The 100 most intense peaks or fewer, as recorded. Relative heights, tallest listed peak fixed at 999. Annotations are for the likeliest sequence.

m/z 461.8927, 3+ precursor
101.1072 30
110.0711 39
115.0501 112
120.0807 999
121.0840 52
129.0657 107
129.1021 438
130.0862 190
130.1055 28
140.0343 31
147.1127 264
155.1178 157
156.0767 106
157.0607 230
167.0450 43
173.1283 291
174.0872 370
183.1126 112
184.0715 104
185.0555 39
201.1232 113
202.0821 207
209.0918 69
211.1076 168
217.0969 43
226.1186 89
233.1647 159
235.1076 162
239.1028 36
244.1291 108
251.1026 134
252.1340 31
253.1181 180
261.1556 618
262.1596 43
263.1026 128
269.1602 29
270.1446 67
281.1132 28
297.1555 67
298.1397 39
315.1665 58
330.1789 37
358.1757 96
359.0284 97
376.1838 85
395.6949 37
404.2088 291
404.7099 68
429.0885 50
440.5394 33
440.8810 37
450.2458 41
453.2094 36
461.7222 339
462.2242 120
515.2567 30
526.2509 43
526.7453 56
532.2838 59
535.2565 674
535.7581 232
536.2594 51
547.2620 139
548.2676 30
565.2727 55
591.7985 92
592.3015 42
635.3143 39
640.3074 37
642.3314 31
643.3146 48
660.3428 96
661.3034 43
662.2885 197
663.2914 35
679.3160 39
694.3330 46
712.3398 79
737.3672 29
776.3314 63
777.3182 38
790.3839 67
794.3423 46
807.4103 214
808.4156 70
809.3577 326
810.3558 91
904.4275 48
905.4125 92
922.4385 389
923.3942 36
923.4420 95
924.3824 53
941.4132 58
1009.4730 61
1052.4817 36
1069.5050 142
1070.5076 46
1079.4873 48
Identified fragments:
mz,ion
147.11,y1
261.16,y2
376.18,y3
532.28,y4
660.34,y5
807.41,y6
404.21,y6(2+)
922.44,y7
1069.51,y8
535.26,y8(2+)
591.80,y9(2+)
635.31,y10(2+)
202.08,b2
315.17,b3
129.10,y1-H2O
130.09,y1-NH3
244.13,y2-NH3
515.26,y4-NH3
643.31,y5-NH3
790.38,y6-NH3
395.69,y6-NH3(2+)
904.43,y7-H2O
905.41,y7-NH3
453.21,y7-NH3(2+)
1052.48,y8-NH3
526.25,y8-H2O(2+)
526.75,y8-NH3(2+)
184.07,b2-H2O
185.06,b2-NH3
297.16,b3-H2O
298.14,b3-NH3
174.09,a2
173.13,internal SL-CO
183.11,internal SL-H2O
201.12,internal SL
235.11,internal FD-CO
263.10,internal FD
547.26,internal DFQR
101.11,Imm-K
120.08,Imm-F
121.08,Imm-F iso1
130.11,y1-H2O iso1
262.16,y2 iso1
404.71,y6(2+) iso1
535.76,y8(2+) iso1
536.26,y8(2+) iso2
548.27,internal DFQR iso1
592.30,y9(2+) iso1
808.42,y6 iso1
923.44,y7 iso1
1070.51,y8 iso1
First choice: NSLFDFQRN(deam)NK (98%)
PTMs: deamidation on N9; Monoisotopic mass: 1382.6579 Da; Explained intensity: 65%; Source protein: Fibrinogen alpha chain (Fga, E9PV24); Position in protein: 91-101; Protein's organism: Mus musculus; Neutral mass: 1382.656 Da

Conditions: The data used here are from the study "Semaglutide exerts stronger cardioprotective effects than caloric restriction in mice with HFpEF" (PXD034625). The material is from Mus musculus. Experimental condition: material: blood plasma. The digesting enzyme was trypsin. Fragmentation used: HCD.